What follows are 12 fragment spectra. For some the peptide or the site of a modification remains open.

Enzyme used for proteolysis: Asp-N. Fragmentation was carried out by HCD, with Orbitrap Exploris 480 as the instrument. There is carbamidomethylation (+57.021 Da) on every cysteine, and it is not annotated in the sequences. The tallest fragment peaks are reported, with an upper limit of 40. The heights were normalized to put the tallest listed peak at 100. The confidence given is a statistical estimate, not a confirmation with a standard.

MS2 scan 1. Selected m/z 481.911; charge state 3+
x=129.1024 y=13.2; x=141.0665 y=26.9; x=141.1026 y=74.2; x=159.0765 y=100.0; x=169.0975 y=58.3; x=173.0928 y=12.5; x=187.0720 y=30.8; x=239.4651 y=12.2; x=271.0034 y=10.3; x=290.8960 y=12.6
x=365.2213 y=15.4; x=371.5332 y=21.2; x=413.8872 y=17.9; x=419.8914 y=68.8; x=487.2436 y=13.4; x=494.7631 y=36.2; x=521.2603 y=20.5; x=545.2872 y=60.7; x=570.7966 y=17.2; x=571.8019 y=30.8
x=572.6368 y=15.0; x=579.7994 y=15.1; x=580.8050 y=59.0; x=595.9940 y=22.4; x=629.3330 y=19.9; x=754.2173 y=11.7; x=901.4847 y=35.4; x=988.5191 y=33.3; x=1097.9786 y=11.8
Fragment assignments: y6++ at 365.2213, y8 +GD at 901.4847, y9 +S at 988.5191, y9++ at 494.7631, y10++ +T at 545.2872, y11++ +A at 580.8050, y12++ +P at 629.3330, y12+++ at 419.8914, b2 +DA at 187.0720, y11-H2O++ at 571.8019, a2 at 159.0765, internal AP-CO at 141.1026, internal AP at 169.0975, internal AT at 173.0928
Matches:
1. DAPATSGDNNRKVV	high
Molecular formula: C58H98N20O23 | Explained intensity: 72% | Neutral mass: 1442.711 Da | Order not fixed by the main ion series: D1-A2, G7-D8, N9-V14

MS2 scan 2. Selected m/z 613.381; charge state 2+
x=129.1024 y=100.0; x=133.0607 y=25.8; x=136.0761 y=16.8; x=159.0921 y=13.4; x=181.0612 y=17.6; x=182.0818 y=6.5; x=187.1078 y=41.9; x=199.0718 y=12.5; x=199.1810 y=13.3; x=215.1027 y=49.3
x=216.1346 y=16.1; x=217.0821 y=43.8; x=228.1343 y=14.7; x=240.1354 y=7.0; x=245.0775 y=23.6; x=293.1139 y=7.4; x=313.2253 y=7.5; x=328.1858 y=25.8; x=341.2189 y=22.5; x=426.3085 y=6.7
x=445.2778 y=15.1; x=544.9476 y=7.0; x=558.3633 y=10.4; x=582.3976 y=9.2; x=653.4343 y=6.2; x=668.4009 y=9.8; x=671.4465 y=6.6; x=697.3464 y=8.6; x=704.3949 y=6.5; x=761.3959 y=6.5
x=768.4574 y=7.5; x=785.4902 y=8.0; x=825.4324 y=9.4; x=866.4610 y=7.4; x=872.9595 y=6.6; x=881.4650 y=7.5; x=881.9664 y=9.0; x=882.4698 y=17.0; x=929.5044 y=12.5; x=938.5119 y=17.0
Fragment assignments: y1 +N at 133.0607, y4 +KLA at 445.2778, y5 +L at 558.3633, y6 +I at 671.4465, y7 +N at 785.4902, b2 +DV at 215.1027, b3 +L at 328.1858, b6 +LNI at 668.4009, y7-NH3 at 768.4574, a2 at 187.1078, internal KLA at 313.2253, internal LLN at 341.2189, internal LKLA at 426.3085
Matches:
1. DVLLNILKLAN	very high
Molecular formula: C56H100N14O16 | Explained intensity: 36% | Neutral mass: 1224.747 Da | Order not fixed by the main ion series: D1-V2, K8-A10

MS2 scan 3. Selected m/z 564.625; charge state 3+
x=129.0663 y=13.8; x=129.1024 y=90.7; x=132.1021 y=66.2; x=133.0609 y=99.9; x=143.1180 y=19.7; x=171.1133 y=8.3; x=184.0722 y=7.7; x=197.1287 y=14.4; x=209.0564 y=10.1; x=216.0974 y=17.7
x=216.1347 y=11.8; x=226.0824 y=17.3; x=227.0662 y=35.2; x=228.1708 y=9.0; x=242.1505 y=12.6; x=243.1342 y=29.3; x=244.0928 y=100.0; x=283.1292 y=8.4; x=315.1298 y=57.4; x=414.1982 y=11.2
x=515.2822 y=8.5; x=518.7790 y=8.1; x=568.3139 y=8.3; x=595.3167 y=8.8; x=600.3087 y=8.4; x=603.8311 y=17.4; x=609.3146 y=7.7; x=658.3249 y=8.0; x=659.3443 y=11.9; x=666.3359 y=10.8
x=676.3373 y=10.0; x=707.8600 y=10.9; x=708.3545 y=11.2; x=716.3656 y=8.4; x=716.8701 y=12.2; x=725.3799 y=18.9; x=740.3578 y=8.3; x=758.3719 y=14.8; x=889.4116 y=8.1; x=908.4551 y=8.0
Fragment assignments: y1 +L at 132.1021, b2 +DQ at 244.0928, b3 +A at 315.1298, b4 +V at 414.1982, b7 +KSE at 758.3719, b8 +M at 889.4116, b11++ +SKL at 609.3146, b12++ +N at 666.3359, y2-H2O at 242.1505, y2-NH3 at 243.1342, b2-H2O at 226.0824, b2-NH3 at 227.0662, b7-H2O at 740.3578, b11-H2O++ at 600.3087, b13-H2O++ at 707.8600, b13-NH3++ at 708.3545, a2 at 216.0974, internal AV-CO at 143.1180, internal AV at 171.1133, internal KS at 216.1347, internal VK at 228.1708
Matches:
1. DQAVKSEMSKLNTQL	very high
Molecular formula: C70H122N20O26S | Explained intensity: 56% | Neutral mass: 1690.853 Da | Order not fixed by the main ion series: D1-Q2, K5-E7, S9-L11, T13-Q14

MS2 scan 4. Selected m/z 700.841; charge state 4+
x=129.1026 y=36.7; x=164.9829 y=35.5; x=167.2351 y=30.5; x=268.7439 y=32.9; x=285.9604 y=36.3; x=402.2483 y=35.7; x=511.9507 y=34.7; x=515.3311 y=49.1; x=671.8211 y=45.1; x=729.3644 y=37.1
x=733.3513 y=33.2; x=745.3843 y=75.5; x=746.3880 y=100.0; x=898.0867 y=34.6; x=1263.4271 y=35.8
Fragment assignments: y3 +NRL at 402.2483, y4 +L at 515.3311, y6 +DD at 745.3843, b11++ at 671.8211
Matches:
1. DAVPHPRFYCVLSPEASEDDLNRL	low
Neutral mass: 2799.335 Da

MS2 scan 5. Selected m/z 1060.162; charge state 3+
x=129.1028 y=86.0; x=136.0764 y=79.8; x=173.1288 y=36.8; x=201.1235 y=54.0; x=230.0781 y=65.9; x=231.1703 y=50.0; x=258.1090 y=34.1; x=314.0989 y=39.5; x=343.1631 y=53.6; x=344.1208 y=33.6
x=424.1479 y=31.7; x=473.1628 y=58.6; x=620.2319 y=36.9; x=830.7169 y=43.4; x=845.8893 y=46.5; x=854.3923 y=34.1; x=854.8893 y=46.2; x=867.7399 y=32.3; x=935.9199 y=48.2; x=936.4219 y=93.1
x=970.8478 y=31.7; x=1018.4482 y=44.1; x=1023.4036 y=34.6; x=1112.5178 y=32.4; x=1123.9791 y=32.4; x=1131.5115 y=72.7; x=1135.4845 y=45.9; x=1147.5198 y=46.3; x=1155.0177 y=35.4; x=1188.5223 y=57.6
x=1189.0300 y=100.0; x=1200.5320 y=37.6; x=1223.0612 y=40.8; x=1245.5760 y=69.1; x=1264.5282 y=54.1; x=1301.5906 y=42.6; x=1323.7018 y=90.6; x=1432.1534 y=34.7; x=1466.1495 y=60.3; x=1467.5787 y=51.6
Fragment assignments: y2 +IV at 231.1703, b2 +DN at 230.0781, b3 +N at 344.1208, b4 +E at 473.1628, b5 +F at 620.2319, b9 at 1135.4845, b10 +E at 1264.5282, b14++ at 854.3923, b15++ +Y at 935.9199, b18++ +YLD at 1131.5115, b19++ +N at 1188.5223, b24-NH3++ at 1466.1495, internal LDN at 343.1631, immonium Y at 136.0764, b14++ iso1 at 854.8893, b15++ iso1 at 936.4219, b19++ iso1 at 1189.0300
Matches:
1. DNNEFKCNIESDKLYYLDNLQEDSIV	high
Molecular formula: C137H208N34O51S | Explained intensity: 49% | Neutral mass: 3177.464 Da | Order not fixed by the main ion series: D1-N2, K6-I9, S11-L14, Y16-D18, L20-S24, I25-V26

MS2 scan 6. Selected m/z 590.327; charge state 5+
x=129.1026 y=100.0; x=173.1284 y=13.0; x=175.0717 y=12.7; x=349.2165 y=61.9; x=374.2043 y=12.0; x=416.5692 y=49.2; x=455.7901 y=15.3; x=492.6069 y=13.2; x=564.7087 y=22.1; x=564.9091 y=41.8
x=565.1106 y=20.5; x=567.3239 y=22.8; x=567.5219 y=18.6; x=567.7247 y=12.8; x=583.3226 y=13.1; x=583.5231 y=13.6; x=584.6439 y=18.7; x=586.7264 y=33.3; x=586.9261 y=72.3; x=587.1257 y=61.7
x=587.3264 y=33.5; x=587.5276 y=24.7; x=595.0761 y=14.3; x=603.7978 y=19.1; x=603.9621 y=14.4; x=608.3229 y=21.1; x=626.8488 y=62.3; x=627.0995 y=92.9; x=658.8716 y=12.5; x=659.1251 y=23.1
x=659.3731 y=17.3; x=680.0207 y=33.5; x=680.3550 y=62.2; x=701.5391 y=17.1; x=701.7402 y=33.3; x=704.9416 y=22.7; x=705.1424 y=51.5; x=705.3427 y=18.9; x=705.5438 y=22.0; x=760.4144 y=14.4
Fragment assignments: y9+++ at 349.2165, y11+++ +SD at 416.5692, y13+++ +LD at 492.6069, y15+++ +FE at 584.6439, y16+++ +A at 608.3229, y18+++ +SQ at 680.0207, y20+++ +LK at 760.4144, y25^5 at 567.3239, b8++ at 455.7901, y1-H2O at 129.1026, a2 at 175.0717, precursor-H2O^5 at 586.7264, precursor-NH3^5 at 586.9261, y25^5 iso1 at 567.5219, y25^5 iso2 at 567.7247, precursor-NH3^5 iso1 at 587.1257, precursor-NH3^5 iso2 at 587.3264, precursor-NH3^5 iso3 at 587.5276, y18+++ iso1 at 680.3550
Matches:
1. DSLKPKLKSQAFELDSDARRGKRSSK	high
Molecular formula: C125H215N41O41 | Explained intensity: 55% | Neutral mass: 2946.599 Da | Order not fixed by the main ion series: S2-K6, L7-K8, S9-Q10, F12-E13, L14-D15, S16-D17, A18-K26

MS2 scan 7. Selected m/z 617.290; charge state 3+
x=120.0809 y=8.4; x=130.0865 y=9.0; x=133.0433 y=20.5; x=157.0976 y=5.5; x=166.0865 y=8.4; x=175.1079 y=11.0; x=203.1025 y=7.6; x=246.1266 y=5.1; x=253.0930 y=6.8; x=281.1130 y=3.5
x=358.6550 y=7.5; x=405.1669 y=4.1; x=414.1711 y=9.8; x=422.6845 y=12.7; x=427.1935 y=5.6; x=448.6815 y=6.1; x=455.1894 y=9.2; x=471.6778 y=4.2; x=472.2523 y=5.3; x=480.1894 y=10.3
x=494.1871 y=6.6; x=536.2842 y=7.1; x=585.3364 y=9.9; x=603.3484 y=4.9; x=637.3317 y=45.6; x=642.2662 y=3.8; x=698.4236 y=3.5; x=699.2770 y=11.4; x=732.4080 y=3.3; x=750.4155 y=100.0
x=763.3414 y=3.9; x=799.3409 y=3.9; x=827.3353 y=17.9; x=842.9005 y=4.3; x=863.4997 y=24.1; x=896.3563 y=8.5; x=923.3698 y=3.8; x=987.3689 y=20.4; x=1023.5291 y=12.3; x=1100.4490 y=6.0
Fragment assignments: y5 at 536.2842, y6 +T at 637.3317, y7 +I at 750.4155, b9 at 1100.4490, y2-CH4SO at 203.1025, y7-H2O at 732.4080, immonium C(cam) at 133.0433
Matches:
1. DSCMKNLHNITGVLM[+15.9949]T	low
2. DSCM[+15.9949]KNLHNITGVLMT	very low
Neutral mass: 1848.848 Da

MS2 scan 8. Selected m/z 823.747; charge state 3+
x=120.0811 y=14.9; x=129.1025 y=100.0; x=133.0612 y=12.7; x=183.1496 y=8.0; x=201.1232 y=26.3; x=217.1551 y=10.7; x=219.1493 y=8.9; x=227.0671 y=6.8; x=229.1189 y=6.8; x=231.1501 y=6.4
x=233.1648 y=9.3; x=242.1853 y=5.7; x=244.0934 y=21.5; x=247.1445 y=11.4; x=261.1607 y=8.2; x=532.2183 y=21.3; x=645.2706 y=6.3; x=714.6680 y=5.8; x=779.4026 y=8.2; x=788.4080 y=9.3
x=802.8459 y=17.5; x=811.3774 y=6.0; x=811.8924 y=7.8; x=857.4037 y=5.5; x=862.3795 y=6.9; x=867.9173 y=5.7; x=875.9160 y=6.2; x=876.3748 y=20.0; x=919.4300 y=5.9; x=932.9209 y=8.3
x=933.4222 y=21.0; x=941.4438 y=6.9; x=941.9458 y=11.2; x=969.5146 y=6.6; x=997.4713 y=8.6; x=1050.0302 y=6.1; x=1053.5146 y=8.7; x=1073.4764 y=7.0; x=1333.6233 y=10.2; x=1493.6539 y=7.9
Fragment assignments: y2 +VV at 217.1551, y16++ at 969.5146, b2 +DQ at 244.0934, b4 +KC at 532.2183, b10++ at 645.2706, b13++ +VTD at 802.8459, b14++ +F at 876.3748, b15++ +I at 932.9209, b17++ +KI at 1053.5146, b2-NH3 at 227.0671, immonium F at 120.0811
Matches:
1. DQKCPTCRQDVTDFIKIFVV	high
Molecular formula: C108H173N29O33S2 | Explained intensity: 29% | Neutral mass: 2468.219 Da | Order not fixed by the main ion series: D1-Q2, K3-C4, P5-D10, V11-D13, K16-I17

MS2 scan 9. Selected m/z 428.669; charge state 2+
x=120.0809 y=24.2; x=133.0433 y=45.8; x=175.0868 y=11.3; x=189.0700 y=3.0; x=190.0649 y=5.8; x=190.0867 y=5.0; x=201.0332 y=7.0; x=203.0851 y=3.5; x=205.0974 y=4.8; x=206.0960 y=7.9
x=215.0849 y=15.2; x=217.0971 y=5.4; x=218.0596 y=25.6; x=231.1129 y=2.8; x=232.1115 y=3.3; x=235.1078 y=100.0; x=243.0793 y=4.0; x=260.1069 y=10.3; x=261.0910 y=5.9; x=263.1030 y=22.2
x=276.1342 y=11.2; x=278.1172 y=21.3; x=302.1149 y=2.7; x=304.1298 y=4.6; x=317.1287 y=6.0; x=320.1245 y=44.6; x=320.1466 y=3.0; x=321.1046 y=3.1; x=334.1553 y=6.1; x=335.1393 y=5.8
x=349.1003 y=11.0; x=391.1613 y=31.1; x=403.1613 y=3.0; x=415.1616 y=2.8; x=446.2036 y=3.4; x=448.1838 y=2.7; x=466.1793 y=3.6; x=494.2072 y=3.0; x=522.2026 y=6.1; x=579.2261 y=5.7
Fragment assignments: y2 +CV at 278.1172, y3 +G at 335.1393, y4 +M at 466.1793, b2 +DF at 263.1030, b3 +G at 320.1245, b4 +A at 391.1613, b5 +M at 522.2026, b6 +G at 579.2261, y2-H2O at 260.1069, y3-H2O at 317.1287, b3-H2O at 302.1149, a2 at 235.1078, a5 at 494.2072, internal MG at 189.0700, internal GC-CO at 190.0649, internal AM at 203.0851, internal FG at 205.0974, internal GC at 218.0596, internal FGA at 276.1342, internal MGC at 349.1003, immonium F at 120.0809, immonium C(cam) at 133.0433
Matches:
1. DFGAMGCV	very high
Molecular formula: C35H53N9O12S2 | Explained intensity: 80% | Neutral mass: 855.323 Da | Order not fixed by the main ion series: D1-F2, C7-V8

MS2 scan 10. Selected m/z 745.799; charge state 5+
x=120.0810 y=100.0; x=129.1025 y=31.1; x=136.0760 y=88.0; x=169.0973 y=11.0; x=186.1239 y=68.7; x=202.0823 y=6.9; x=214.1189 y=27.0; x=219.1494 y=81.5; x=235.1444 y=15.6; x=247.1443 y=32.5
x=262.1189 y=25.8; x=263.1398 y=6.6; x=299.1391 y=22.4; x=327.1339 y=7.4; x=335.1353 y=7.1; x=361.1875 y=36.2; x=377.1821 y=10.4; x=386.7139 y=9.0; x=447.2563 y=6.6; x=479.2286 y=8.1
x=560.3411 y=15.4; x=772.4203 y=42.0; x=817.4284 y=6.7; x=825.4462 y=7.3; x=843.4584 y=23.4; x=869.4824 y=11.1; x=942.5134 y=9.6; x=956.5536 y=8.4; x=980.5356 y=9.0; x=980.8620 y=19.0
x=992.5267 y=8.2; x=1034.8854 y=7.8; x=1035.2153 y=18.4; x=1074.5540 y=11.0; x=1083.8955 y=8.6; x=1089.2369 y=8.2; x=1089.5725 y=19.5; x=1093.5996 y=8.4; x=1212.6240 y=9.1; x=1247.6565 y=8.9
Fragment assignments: y4 at 447.2563, y5 +L at 560.3411, y7 +PD at 772.4203, y7++ at 386.7139, y8 +A at 843.4584, y10 +HI at 1093.5996, y24+++ at 942.5134, y25+++ +N at 980.5356, y26+++ +Y at 1034.8854, y27+++ +Y at 1089.2369, b2 +VF at 247.1443, b3 +N at 361.1875, y8-H2O at 825.4462, a2 at 219.1494, internal AP at 169.0973, internal NV-CO at 186.1239, internal NS at 202.0823, internal NV at 214.1189, internal VY-CO at 235.1444, internal FN at 262.1189, internal VY at 263.1398, internal YY-CO at 299.1391, internal YY at 327.1339, internal YNG at 335.1353, internal NVY at 377.1821, immonium F at 120.0810, immonium Y at 136.0760, y25+++ iso1 at 980.8620, y26+++ iso1 at 1035.2153, y27+++ iso1 at 1089.5725
Matches:
1. VFNVYYNGYYVEKKFSKEFLIHIAPDLKNSV	high
Molecular formula: C179H262N40O47 | Explained intensity: 87% | Neutral mass: 3723.959 Da | Order not fixed by the main ion series: V1-F2, G8-I21, H22-I23, P25-D26, K28-V31

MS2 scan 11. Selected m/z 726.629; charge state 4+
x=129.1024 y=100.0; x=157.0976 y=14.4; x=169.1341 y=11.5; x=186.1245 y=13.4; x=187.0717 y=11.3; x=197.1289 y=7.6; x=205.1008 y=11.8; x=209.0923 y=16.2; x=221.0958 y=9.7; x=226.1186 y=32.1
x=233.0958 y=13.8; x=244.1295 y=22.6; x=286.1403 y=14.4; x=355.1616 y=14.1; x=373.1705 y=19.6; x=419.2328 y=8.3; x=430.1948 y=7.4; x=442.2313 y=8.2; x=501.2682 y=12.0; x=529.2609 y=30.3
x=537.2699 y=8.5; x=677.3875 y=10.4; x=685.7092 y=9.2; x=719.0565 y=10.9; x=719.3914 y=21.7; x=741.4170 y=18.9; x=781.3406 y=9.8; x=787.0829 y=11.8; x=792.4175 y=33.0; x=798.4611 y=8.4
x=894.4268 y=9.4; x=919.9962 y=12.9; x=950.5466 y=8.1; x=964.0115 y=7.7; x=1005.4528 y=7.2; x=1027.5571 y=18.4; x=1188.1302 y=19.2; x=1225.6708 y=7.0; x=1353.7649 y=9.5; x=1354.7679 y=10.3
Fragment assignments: y2 +MA at 221.0958, y5 +SKT at 537.2699, y7 +ED at 781.3406, y8 +L at 894.4268, y21++ at 1188.1302, y21+++ at 792.4175, b2 +DK at 244.1295, b3 +E at 373.1705, b4 +G at 430.1948, b5 +V at 529.2609, y9-NH3 at 1005.4528, b2-H2O at 226.1186, b3-H2O at 355.1616, a5 at 501.2682, internal EGV at 286.1403
Matches:
1. DKEGVPVDQQRLIFAGKQLEDSKTMA	high
Molecular formula: C125H207N35O42S | Explained intensity: 40% | Neutral mass: 2902.487 Da | Order not fixed by the main ion series: D1-K2, P6-Q18, E20-D21, S22-T24, M25-A26

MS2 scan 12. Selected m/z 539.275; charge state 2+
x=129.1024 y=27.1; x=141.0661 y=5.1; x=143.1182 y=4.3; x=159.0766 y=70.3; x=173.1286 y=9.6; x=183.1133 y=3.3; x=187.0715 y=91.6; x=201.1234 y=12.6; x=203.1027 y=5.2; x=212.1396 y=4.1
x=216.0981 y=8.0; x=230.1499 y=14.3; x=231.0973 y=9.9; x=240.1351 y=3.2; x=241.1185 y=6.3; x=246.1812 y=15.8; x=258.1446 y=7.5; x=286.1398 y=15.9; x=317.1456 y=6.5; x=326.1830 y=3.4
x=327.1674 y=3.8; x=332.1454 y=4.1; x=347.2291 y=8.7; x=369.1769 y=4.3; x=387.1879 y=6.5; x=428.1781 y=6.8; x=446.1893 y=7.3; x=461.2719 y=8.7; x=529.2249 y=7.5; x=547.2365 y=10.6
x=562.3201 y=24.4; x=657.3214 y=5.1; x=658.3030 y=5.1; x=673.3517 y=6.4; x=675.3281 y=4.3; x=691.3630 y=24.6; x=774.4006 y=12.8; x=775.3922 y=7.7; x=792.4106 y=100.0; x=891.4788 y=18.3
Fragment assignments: y2 +KV at 246.1812, y3 +T at 347.2291, y4 +N at 461.2719, y5 +T at 562.3201, y6 +E at 691.3630, y7 +T at 792.4106, y8 +V at 891.4788, b2 +DA at 187.0715, b3 +V at 286.1398, b4 +T at 387.1879, y6-H2O at 673.3517, y7-H2O at 774.4006, b4-H2O at 369.1769, a2 at 159.0766, a3 at 258.1446, internal VT-CO at 173.1286, internal VT-H2O at 183.1133, internal VT at 201.1234, internal TE-CO at 203.1027, internal TK-H2O at 212.1396, internal TN at 216.0981, internal TK at 230.1499, internal TE at 231.0973, internal TNT at 317.1456, internal TET at 332.1454, internal TETN at 446.1893
Matches:
1. DAVTETNTKV	very high
Molecular formula: C44H76N12O19 | Explained intensity: 83% | Neutral mass: 1076.535 Da | Order not fixed by the main ion series: D1-A2, K9-V10